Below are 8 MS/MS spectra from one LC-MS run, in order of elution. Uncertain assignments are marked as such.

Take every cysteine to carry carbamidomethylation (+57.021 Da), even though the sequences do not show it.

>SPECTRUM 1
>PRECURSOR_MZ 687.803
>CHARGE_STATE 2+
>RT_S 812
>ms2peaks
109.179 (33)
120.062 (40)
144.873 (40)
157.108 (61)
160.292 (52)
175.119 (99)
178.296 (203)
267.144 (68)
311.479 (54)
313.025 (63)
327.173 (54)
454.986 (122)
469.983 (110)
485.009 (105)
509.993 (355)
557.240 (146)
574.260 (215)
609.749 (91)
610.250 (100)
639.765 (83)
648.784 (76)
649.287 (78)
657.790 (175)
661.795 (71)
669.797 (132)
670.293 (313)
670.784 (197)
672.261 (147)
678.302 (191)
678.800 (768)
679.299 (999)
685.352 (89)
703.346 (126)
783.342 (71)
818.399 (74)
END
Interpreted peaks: -
What it could be: no confident match

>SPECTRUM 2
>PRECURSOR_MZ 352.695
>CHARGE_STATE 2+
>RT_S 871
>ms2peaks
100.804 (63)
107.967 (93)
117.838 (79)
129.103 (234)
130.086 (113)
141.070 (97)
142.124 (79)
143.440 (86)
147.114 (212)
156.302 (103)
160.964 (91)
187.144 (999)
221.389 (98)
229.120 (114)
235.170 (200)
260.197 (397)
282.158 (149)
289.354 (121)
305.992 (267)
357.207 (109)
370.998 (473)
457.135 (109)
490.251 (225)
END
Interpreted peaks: -
What it could be: no confident match

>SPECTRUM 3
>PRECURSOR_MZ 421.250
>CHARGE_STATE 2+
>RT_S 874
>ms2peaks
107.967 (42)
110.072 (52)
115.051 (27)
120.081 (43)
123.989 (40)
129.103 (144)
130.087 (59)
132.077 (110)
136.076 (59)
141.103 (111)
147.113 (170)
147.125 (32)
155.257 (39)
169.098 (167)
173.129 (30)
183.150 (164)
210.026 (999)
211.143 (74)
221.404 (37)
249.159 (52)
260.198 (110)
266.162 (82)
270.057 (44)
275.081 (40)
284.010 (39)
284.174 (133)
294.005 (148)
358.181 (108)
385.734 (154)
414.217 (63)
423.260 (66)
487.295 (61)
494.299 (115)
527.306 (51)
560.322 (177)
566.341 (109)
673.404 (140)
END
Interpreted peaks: 110.072 = imm(H) | 129.103 = y(1)-H2O | 130.087 = y(1)-NH3 | 136.076 = imm(Y) | 141.103 = a(2) | 147.113 = y(1) | 169.098 = b(2) | 266.162 = y(2)-H2O | 284.174 = y(2) | 385.734 = y(6) 2+ | 414.217 = int(YLH) | 487.295 = int(PIYL) | 560.322 = y(4) | 673.404 = y(5)
What it could be: {"APIYLHK": 0.90}

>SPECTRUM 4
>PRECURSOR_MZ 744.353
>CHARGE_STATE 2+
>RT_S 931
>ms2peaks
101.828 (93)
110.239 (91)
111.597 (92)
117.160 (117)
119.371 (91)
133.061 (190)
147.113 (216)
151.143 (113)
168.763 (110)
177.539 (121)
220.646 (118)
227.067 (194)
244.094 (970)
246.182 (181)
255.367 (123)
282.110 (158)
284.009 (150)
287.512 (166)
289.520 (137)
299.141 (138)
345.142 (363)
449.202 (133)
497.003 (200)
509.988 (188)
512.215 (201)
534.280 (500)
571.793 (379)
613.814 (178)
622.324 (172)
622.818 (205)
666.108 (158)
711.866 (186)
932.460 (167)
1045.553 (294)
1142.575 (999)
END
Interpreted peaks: -
What it could be: unknown

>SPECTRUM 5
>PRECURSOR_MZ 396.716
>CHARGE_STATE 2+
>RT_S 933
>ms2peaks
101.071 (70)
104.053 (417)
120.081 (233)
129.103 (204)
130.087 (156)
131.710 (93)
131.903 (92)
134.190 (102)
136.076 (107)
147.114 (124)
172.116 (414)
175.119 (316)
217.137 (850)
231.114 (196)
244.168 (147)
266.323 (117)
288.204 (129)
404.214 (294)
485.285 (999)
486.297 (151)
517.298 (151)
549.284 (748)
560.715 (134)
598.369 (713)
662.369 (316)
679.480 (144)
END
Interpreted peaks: -
What it could be: no reliable match

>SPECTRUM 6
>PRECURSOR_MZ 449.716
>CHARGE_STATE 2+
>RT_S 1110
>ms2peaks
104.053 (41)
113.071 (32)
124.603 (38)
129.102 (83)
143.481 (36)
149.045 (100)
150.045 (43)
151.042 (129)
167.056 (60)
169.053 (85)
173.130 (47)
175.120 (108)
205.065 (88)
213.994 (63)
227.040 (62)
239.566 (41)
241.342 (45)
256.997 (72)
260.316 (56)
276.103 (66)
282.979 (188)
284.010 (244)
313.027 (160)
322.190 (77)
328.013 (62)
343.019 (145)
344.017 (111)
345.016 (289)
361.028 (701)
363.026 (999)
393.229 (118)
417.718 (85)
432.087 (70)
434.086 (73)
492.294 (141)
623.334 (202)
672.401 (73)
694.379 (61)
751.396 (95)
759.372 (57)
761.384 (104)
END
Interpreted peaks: 104.053 = imm(M) | 175.120 = y(1) | 205.065 = b(2) | 276.103 = b(3) | 322.190 = y(2) | 393.229 = y(3) | 417.718 = precursor-CH4SO 2+ | 492.294 = y(4) | 623.334 = y(5) | 694.379 = y(6) | 751.396 = y(7)
What it could be: {"M[Oxidation]GAMVAFR": 0.99}

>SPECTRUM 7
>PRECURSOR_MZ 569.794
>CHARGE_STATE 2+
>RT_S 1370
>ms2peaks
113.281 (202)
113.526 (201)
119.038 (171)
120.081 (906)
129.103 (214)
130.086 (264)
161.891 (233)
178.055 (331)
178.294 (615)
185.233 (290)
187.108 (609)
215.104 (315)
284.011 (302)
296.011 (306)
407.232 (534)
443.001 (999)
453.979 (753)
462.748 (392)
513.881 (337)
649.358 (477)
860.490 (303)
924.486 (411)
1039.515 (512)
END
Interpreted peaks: 120.081 = imm(F) | 129.103 = y(1)-H2O | 130.086 = y(1)-NH3 | 187.108 = a(2) | 215.104 = b(2) | 407.232 = y(3) | 462.748 = y(7) 2+ | 649.358 = y(5) | 860.490 = y(7)-CH4SO | 924.486 = y(7) | 1039.515 = y(8)
What it could be: {"VDFQELLM[Oxidation]K": 0.99}

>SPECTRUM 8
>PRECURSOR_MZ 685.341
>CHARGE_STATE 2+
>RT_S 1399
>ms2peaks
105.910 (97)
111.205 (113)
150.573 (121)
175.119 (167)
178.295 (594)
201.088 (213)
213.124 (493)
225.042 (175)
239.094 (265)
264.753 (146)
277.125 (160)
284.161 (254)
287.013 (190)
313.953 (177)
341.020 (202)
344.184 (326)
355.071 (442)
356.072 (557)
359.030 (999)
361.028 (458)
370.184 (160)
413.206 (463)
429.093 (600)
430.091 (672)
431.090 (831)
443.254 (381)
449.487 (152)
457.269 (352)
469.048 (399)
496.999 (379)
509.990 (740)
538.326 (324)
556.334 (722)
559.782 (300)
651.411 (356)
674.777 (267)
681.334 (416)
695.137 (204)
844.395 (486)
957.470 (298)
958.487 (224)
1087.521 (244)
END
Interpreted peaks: 175.119 = y(1) | 213.124 = b(2) | 284.161 = b(3) | 413.206 = b(4) | 681.334 = y(5) | 844.395 = y(6) | 957.470 = y(7)
What it could be: {"[Acetyl]-AVAELYTQYNR": 0.99}

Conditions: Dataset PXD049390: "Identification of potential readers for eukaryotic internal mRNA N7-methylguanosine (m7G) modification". Sample from Homo sapiens. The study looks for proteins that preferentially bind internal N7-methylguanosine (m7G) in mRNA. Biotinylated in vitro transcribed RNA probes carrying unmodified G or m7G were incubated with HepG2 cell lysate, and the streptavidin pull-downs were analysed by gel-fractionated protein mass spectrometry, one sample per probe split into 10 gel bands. Recorded for this sample: strain: HepG2; material: cell lysate; extract: biotinylated RNA probe streptavidin pull-down; fraction: gel band 01. Enzyme used for proteolysis: trypsin. These spectra were measured on Orbitrap Fusion Lumos.